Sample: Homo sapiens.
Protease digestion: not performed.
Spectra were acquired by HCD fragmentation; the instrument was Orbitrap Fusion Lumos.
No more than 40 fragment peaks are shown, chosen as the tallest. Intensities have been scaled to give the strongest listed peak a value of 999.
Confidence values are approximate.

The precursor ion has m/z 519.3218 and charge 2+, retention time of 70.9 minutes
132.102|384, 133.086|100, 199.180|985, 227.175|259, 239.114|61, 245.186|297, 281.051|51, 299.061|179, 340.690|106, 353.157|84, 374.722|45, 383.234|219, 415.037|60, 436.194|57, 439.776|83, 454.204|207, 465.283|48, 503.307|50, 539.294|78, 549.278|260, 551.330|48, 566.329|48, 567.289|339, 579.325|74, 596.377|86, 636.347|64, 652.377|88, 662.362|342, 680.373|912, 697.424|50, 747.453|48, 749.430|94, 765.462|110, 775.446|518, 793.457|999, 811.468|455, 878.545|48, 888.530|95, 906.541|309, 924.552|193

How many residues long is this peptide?
Its length is 9 residues.

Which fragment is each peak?
132.102 [y_1], 245.186 [y_2], 596.377 [y_5], 697.424 [y_6], 811.468 [y_7], 924.552 [y_8], 227.175 [b_2], 579.325 [b_5], 680.373 [b_6], 340.690 [b_6^2], 793.457 [b_7], 906.541 [b_8], 662.362 [b_6-H2O], 775.446 [b_7-H2O], 888.530 [b_8-H2O], 199.180 [a_2], 551.330 [a_5], 652.377 [a_6], 765.462 [a_7], 878.545 [a_8], 239.114 [int. TH], 353.157 [int. NTH], 454.204 [int. NTHT], 465.283 [int. HTLL]

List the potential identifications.
IINTHTLLL 99%

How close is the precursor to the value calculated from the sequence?
The calculated m/z comes out at 519.3213, for an error of +0.9 ppm.

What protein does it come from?
Ras GTPase-activating-like protein IQGAP1 (IQGAP1, P46940), residues 1302 to 1310.